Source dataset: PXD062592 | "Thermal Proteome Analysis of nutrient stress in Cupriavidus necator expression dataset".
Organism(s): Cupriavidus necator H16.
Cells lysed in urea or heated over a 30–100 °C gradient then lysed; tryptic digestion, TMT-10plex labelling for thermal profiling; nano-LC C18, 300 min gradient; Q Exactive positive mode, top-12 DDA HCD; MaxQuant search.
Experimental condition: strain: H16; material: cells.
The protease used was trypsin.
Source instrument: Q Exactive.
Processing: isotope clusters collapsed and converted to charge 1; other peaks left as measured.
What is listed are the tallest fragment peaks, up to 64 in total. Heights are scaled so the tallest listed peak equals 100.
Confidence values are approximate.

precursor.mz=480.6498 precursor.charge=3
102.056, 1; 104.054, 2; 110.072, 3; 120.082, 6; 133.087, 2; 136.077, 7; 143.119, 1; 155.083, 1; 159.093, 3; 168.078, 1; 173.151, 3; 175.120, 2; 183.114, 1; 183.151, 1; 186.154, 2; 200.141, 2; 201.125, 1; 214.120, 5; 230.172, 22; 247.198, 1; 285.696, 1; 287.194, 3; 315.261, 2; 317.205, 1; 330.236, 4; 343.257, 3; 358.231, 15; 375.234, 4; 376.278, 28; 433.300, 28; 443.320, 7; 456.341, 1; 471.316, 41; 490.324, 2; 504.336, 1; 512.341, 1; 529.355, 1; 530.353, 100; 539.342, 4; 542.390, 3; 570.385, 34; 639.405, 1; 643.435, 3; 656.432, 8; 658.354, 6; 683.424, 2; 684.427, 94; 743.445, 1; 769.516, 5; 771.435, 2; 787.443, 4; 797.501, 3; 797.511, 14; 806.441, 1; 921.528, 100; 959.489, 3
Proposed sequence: (tmt)-GAIVNILPGK(tmt) (99%)
Molecular formula: C61[13C]8H120N14[15N]2O16
Theoretical neutral mass: 1438.9277 Da
Backbone bonds with an ion: 9 of 9
Protein: Polyribonucleotide nucleotidyltransferase (pnp, Q0KCT4)
Protein positions: 638-647
Observed mass: 1438.928 Da
Termini: one end was not made by the enzyme
Explained peaks:
155.083  PG internal
214.120  VN internal
230.172  intact tag
287.194  b1
330.236  a2
358.231  b2
376.278  y1
433.300  y2
443.320  a3
471.316  b3
512.341  y3-H2O
530.353  y3
542.390  a4
570.385  b4
643.435  y4
656.432  a5
684.427  b5
769.516  a6
797.511  b6